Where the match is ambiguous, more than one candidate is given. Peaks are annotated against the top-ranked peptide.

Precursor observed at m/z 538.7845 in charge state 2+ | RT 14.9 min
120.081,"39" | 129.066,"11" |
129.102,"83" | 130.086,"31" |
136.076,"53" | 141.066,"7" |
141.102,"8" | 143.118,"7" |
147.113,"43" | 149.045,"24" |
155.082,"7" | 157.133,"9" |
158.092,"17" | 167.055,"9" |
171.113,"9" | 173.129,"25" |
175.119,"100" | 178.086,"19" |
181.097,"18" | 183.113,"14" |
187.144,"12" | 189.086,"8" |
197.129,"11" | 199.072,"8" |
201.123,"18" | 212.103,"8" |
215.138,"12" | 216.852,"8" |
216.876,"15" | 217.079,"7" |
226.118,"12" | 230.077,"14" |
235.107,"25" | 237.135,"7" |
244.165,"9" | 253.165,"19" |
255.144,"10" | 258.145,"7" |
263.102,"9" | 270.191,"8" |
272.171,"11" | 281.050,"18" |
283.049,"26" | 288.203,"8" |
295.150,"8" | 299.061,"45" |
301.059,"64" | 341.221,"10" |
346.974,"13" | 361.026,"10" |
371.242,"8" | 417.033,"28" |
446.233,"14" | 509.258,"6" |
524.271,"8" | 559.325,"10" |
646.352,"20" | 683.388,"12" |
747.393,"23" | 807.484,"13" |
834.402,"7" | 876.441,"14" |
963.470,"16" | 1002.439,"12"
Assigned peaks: 175.119 is y1 +R | 446.233 is y3 +K[+27.9949]D | 559.325 is y4 +I | 646.352 is y5 +S | 747.393 is y6 +T | 876.441 is y7 +E | 963.470 is y8 +S | 201.123 is b2 +LS | 158.092 is y1-NH3 | 183.113 is b2-H2O | 173.129 is a2
Potential peptides:
1. LSETSIK[+27.9949]DR	90%
Elemental formula: C44H77N13O18
Monoisotopic mass: 1075.5510 Da
Error: +3.2 ppm
Share of listed intensity explained: 23%
Backbone bonds with an ion: 7 of 8
Source protein: LIM domain and actin-binding protein 1 (Lima1, Q9ERG0)
Position in protein: 262-270
Protein's organism: Mus musculus
Measured neutral mass: 1075.554 Da
Residues whose order the peaks leave open: K7-D8

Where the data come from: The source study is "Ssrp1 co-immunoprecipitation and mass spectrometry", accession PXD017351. The analysed material came from Mus musculus. The study asks how the histone H2A/H2B chaperone FACT silences endogenous retroviruses in mouse embryonic stem cells. To find Ssrp1 interaction partners, HA-tagged Ssrp1 was immunoprecipitated from mouse embryonic stem cells and compared with cells expressing the HA tag alone. Sample details: strain: E14 embryonic stem cells; material: cells; treatment: control: 3HA tag only (empty pCAG-3HA); extract: anti-HA immunoprecipitation. The peptides result from digestion with trypsin. Data were collected with HCD fragmentation on Q Exactive.